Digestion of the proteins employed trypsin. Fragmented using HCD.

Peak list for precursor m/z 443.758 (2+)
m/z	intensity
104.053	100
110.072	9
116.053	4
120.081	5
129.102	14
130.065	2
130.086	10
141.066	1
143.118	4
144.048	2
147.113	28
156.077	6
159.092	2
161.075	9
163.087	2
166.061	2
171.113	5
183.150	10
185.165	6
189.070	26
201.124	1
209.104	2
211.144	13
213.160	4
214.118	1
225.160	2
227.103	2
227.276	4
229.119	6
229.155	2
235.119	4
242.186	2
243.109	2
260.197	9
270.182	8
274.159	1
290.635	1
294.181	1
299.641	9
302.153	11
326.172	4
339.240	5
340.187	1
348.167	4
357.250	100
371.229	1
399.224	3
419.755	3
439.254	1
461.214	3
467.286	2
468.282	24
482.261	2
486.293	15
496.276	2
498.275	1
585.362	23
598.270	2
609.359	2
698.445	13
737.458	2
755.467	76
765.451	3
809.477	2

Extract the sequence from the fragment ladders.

The precursor is at m/z 443.758, its charge is 2+, and its neutral mass is 885.501 Da.

y series from the C-terminal end, starting value H2O + H+ (19.018):
y1 147.113: +128.095 = K
y2 260.197: +113.084 = L/I
y3 357.250: +97.053 = P
y4 486.293: +129.043 = E
y5 585.362: +99.069 = V
y6 698.445: +113.083 = L/I
y7 755.467: +57.022 = G
From the last y ion up to MH+: 131.04 = M

b ladder, read from the N-terminal end, beginning with a proton (1.007):
b2 189.070: +188.063 = tentatively G + M, or S + T, order unknown
b3 302.153: +113.083 = L/I

Assigned peptide MGLVEPLK, theoretical mass 885.499 Da. Note that the steps do not separate L from I.

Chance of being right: 99%
Peak identities: immonium M 104.053 | y3 357.250 | y7 755.467 | y1 147.113 | b2 189.070 | y4-H2O 468.282 | y5 585.362 | y4 486.293 | y1-H2O 129.102 | internal PL 211.144 | y6 698.445 | b3 302.153 | internal PL-CO 183.150 | y1-NH3 130.086 | a2 161.075 | y2 260.197 | internal GLV 270.182 | internal VE 229.119 | internal LV-CO 185.165 | y3-H2O 339.240 | internal GL 171.113 | internal GL-CO 143.118 | internal LV 213.160 | internal VEP 326.172 | internal GLVE 399.224 | y2-H2O 242.186 | y7-H2O 737.458 | internal EP 227.103 | internal LVEP 439.254 | a3 274.159 | internal VE-CO 201.124 | internal EPL 340.187